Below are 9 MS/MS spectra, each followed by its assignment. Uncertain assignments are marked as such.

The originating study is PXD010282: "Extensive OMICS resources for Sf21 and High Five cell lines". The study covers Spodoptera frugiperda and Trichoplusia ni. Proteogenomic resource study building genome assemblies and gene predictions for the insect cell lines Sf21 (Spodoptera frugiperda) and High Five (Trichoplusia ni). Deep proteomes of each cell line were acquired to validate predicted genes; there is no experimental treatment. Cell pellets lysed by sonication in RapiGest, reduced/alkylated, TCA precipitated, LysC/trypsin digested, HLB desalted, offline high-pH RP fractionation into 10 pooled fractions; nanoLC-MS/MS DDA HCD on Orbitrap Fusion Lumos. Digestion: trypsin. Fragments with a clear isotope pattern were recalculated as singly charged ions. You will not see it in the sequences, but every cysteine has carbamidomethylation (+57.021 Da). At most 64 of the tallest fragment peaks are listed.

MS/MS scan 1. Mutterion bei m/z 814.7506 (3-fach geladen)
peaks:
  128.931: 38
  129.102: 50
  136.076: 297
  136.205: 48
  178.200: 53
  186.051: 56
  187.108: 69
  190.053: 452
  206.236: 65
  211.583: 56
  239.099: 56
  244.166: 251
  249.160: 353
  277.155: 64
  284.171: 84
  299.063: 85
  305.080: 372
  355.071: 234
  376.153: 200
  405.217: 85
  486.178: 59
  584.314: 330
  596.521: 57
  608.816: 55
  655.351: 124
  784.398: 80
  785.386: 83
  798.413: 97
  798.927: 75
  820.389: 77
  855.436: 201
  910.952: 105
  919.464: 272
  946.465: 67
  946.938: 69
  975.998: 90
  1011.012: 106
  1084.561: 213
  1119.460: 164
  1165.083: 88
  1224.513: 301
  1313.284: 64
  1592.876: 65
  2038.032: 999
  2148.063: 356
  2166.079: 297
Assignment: IYQSIQDGRLDLNAAESGVQHK
Probability: 90%
Chemical formula: C104H168N32O36
Bonds covered: 9 of 21
Neutral mass: 2441.230 Da
Residues whose order the peaks leave open: Q6-A14, S17-Q20, H21-K22
Interpreted peaks: 284.171 y2; 655.351 y6; 784.398 y7; 855.436 y8; 919.464 y17^2; 975.998 y18^2; 2038.032 y19; 2166.079 y20; 1165.083 y21^2; 277.155 b2; 405.217 b3; 129.102 y1-H2O; 910.952 y17-NH3^2; 1011.012 y19-NH3^2; 2148.063 y20-H2O; 249.160 a2; 136.076 immonium Y

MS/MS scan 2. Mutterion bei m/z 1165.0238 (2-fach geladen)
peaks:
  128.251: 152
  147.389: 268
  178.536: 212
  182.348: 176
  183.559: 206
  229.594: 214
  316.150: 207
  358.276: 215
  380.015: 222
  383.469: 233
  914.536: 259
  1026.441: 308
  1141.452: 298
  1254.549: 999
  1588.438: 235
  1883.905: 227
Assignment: LDSIDSENTVLDYNEGDDVSK with an M+1 precursor
Probability: 60%
Neutral mass: 2328.033 Da (M+1 peak)
Interpreted peaks: 1026.441 y9; 1141.452 y10; 1254.549 y11; 316.150 b3

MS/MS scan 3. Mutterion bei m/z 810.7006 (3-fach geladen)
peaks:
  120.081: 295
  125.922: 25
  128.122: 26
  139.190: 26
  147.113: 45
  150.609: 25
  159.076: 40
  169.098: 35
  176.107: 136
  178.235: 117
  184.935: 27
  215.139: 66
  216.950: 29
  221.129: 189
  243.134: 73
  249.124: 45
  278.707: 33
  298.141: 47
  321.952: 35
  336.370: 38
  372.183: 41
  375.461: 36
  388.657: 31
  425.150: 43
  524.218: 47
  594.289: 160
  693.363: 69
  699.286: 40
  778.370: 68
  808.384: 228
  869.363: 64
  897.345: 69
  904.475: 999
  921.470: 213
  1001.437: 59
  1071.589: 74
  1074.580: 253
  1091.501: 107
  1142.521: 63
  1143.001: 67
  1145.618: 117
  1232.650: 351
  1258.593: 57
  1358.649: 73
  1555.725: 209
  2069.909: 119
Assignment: FTIDCTHPAEDSILDVGNFEK + a sodium ion in place of a proton (+21.982 Da) (site open)
Probability: 40%
Neutral mass: 2429.080 Da
Interpreted peaks: 147.113 y1; 594.289 y5; 693.363 y6; 808.384 y7; 921.470 y8; 1258.593 y11; 1555.725 y14; 778.370 y14^2; 1091.501 y19^2; 249.124 b2; 221.129 a2; 298.141 PAE internal; 120.081 immonium F

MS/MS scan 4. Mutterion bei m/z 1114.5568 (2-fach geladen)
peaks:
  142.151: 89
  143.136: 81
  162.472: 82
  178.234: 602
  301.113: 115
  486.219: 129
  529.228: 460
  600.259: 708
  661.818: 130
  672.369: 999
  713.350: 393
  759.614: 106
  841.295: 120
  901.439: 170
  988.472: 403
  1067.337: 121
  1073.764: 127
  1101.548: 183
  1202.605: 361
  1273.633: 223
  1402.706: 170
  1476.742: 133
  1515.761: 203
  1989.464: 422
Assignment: [Carbamyl]-AADLDAILEATLSNDPSALER
Probability: 85%
Chemical formula: C93H154N26O37
Bonds covered: 11 of 20
Source protein: Protein transport protein Sec31A isoform X1 (LOC113497802, A0A7E5VYH3)
Neutral mass: 2227.099 Da
Residues whose order the peaks leave open: A1-D3, L4-D5, N14-D15, P16-R21
Interpreted peaks: 672.369 y6; 901.439 y8; 988.472 y9; 1101.548 y10; 1202.605 y11; 1273.633 y12; 1402.706 y13; 1515.761 y14; 301.113 b3; 529.228 b5; 600.259 b6; 713.350 b7

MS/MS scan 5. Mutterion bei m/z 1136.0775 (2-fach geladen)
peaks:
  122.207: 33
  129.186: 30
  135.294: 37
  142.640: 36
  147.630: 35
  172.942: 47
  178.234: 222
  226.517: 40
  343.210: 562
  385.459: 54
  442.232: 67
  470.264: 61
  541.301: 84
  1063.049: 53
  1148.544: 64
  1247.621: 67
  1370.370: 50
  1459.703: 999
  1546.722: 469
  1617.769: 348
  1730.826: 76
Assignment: VDLAAALASPDVVSTASSASN[Deamidated]APR
Probability: 85%
Chemical formula: C95H159N27O37
Bonds covered: 8 of 23
Source protein: Proteasomal ubiquitin receptor ADRM1 homolog (LOC113501753, A0A7E5WDM3)
Neutral mass: 2270.140 Da
Residues whose order the peaks leave open: V1-A5, P10-D11, V13-N21, A22-R24
Interpreted peaks: 343.210 y3; 1148.544 y12; 1247.621 y13; 1459.703 y15; 1546.722 y16; 1617.769 y17; 1730.826 y18; 470.264 b5; 541.301 b6

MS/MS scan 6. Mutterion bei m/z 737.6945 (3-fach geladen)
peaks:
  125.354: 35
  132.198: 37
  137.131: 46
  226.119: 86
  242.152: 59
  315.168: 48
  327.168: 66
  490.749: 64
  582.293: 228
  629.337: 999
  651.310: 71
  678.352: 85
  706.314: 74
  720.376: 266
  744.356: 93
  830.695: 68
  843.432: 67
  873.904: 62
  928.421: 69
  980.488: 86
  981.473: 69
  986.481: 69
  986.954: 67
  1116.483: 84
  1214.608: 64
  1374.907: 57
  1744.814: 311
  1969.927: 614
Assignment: GALPQTWENPHHVDPGTQAR
Probability: 90%
Chemical formula: C96H143N31O30
Bonds covered: 7 of 19
Source protein: Inorganic pyrophosphatase (LOC113500459, A0A7E5W8Q6)
Neutral mass: 2210.062 Da
Residues whose order the peaks leave open: G1-L3, P4-Q5, T6-N9, P10-H11, P15-R20
Interpreted peaks: 629.337 y6; 315.168 y6^2; 744.356 y7; 843.432 y8; 980.488 y9; 490.749 y9^2; 1214.608 y11; 1744.814 y15; 1969.927 y17; 242.152 b3; 928.421 y16-NH3^2; 226.119 PQ internal; 327.168 PQT internal

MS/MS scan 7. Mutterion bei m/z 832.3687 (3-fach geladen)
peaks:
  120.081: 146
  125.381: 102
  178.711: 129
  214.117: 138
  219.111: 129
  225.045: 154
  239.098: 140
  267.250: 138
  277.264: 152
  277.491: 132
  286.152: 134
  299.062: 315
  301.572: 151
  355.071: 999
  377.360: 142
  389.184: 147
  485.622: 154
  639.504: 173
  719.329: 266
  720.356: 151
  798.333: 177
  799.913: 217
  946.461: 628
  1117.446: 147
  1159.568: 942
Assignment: MAGDDDINDVAAM[Oxidation]GGVNLAEESQR with an M+1 precursor
Probability: 50%
Competing matches: M[Oxidation]AGDDDINDVAAMGGVNLAEESQR with an M+1 precursor - 5%
These differ only in where the modification sits.
Neutral mass: 2494.084 Da (M+1 peak)
Interpreted peaks (first sequence): 719.329 y6; 946.461 y8; 1159.568 y11; 1117.446 b11; 286.152 y2-NH3; 214.117 GGV internal; 389.184 VAAM[Oxidation] internal

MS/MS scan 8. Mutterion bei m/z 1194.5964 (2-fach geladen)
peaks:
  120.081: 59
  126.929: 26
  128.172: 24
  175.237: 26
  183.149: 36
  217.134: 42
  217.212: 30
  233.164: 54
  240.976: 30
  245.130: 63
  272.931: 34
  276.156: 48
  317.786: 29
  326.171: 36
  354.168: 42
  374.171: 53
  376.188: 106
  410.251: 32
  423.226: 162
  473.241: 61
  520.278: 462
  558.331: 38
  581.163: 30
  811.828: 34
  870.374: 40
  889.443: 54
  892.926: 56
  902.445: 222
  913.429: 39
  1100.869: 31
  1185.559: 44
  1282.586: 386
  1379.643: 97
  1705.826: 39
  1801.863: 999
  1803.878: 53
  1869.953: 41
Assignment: FIDPLPPIDHSEITYEPFEK with an M+1 precursor
Probability: 90%
Chemical formula: C113H163N23O34
Bonds covered: 8 of 19
Source protein: RNA helicase (LOC113501764, A0A7E5WDM0)
Neutral mass: 2387.178 Da (M+1 peak)
Residues whose order the peaks leave open: F1-D3, P6-D9, H10-I13, T14-E16, E19-K20
Interpreted peaks: 276.156 y2; 423.226 y3; 520.278 y4; 913.429 y7; 1379.643 y11; 1801.863 y15; 376.188 b3; 473.241 b4; 892.926 y15-NH3^2; 233.164 a2; 217.134 PF-CO internal; 245.130 PF internal; 326.171 IDP internal; 374.171 EPF internal; 120.081 immonium F

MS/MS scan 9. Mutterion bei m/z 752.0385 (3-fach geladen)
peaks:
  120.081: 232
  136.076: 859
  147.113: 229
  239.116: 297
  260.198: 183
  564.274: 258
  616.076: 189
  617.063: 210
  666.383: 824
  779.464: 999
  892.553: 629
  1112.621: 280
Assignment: THPEVTM[Oxidation]N[Deamidated]GASGYLLSGYVLK
Probability: 90%
Chemical formula: C100H156N24O33S
Bonds covered: 8 of 20
Source protein: tRNA (adenine(58)-N(1))-methyltransferase non-catalytic subunit TRM6 (LOC113492606, A0A7E5VCB6)
Neutral mass: 2253.094 Da
Residues whose order the peaks leave open: T1-H2, P3-V5, T6-S11, G12-Y13, S16-V19
Interpreted peaks: 147.113 y1; 260.198 y2; 666.383 y6; 779.464 y7; 892.553 y8; 1112.621 y10; 239.116 b2; 564.274 b5; 136.076 immonium Y